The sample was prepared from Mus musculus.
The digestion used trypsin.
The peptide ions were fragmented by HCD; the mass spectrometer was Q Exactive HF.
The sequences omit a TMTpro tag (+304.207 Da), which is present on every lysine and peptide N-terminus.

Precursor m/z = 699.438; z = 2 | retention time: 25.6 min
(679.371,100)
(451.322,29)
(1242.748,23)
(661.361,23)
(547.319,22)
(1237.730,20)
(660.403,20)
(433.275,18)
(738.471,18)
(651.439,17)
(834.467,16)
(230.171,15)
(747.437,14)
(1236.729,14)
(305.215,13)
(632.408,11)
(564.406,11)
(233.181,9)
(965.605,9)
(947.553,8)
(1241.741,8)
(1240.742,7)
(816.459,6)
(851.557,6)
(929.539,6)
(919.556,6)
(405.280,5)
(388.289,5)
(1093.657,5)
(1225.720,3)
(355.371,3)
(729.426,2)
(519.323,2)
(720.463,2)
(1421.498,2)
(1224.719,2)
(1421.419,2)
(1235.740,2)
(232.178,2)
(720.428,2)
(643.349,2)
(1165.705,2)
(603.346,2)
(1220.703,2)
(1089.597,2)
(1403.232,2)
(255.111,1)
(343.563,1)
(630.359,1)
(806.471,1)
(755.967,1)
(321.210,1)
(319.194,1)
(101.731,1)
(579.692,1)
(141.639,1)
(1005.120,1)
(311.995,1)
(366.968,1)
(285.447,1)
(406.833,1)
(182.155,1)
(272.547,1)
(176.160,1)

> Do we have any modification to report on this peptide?
None.

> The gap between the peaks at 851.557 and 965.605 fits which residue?
Observed difference: 114.048. Matching residue: asparagine (N). Residue mass: 114.043.

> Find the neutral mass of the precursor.
Multiplying (m/z − 1.00728) by 2 gives a neutral mass of 1396.861 Da.

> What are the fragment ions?
mz,ion
305.215,cleaved tag
405.280,a1
433.275,b1
451.322,y1
519.323,a2
547.319,b2
564.406,y2
632.408,a3
651.439,y3
660.403,b3
720.463,y4-H2O
729.426,b4-H2O
738.471,y4
747.437,b4
806.471,a5
816.459,b5-H2O
834.467,b5
851.557,y5
919.556,a6
929.539,b6-H2O
947.553,b6
965.605,y6

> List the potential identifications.
1. QNLSSIK | secure

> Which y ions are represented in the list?
y1, y2, y3, y4, y5 and y6.

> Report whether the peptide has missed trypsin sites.
No, none.